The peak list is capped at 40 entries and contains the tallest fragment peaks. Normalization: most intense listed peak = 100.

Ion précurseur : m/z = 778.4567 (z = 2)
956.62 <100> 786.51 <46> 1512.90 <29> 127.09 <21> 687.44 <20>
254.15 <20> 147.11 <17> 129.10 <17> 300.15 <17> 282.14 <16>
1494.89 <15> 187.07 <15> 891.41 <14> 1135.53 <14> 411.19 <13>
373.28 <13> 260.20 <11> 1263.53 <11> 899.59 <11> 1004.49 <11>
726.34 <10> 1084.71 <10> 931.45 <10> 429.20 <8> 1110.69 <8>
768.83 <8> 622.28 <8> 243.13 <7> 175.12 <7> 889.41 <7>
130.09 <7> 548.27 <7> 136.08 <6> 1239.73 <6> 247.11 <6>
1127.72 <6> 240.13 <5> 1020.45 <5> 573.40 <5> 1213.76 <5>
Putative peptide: EGIEK[Carbamyl]GIVNSILIK - highly likely
Modified residues: carbamylation on K5
Molecular formula: C69H122N18O22
Monoisotopic mass: 1554.8981 Da
Error: +0.5 ppm
Matched intensity: 60%
Backbone bonds with an ion: 11 of 13
Peaks accounted for: 147.11 is y1, 260.20 is y2, 373.28 is y3, 573.40 is y5, 687.44 is y6, 786.51 is y7, 899.59 is y8, 956.62 is y9, 1127.72 is y10, 187.07 is b2, 300.15 is b3, 429.20 is b4, 129.10 is y1-H2O, 130.09 is y1-NH3, 1110.69 is y10-NH3, 1239.73 is y11-NH3, 282.14 is b3-H2O, 411.19 is b4-H2O, 243.13 is int(IE)

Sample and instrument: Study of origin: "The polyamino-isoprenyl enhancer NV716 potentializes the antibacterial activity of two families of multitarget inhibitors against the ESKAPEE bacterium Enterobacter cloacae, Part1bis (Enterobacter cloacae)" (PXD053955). Organism(s): Enterobacter cloacae. The sample was digested using trypsin. The instrument used was Q Exactive Plus. Multiply charged fragments may be listed at their singly charged m/z, since the data were charge-deconvoluted.